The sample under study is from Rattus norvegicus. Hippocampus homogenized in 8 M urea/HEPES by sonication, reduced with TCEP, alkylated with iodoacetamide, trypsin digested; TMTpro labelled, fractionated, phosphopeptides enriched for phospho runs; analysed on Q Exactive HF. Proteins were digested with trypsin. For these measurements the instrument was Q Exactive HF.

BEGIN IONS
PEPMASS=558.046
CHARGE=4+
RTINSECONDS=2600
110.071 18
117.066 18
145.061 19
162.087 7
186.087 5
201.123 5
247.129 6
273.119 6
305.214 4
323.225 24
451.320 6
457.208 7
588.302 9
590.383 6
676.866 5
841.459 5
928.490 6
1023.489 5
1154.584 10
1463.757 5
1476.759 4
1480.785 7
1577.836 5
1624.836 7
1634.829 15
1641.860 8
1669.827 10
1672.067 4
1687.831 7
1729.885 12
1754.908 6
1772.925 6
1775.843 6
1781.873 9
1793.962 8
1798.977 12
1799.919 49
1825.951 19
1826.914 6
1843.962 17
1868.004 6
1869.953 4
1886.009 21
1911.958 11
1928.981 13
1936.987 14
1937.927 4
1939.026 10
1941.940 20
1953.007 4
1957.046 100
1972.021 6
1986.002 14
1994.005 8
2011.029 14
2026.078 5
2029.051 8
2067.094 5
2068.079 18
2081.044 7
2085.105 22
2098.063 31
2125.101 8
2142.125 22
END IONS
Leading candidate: [TMTpro]-SGQASPSRPESPRPPFDL
Estimated confidence: 90%
PTMs: a TMTpro tag on the N-terminus
Chemical formula: C91[13C]7H154N26[15N]2O31
Share of listed intensity explained: 15%
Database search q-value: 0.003
Protein match: Dynamin-1 (Dnm1, P21575)
Location: 847-864
Taxon: Rattus norvegicus
Measured neutral mass: 2228.155 Da
Order not shown by the fragments: S1-R8, P9-E10, P12-R13, P14-F16
Assignments:
y2: 247.129
whole tag: 305.214
y5: 588.302
y7: 841.459
y8: 928.490
y10: 1154.584
y13-H2O: 1476.759
b13-NH3: 1624.836
y15-H2O: 1634.829
b13: 1641.860
b17-NH3: 2081.044
b17: 2098.063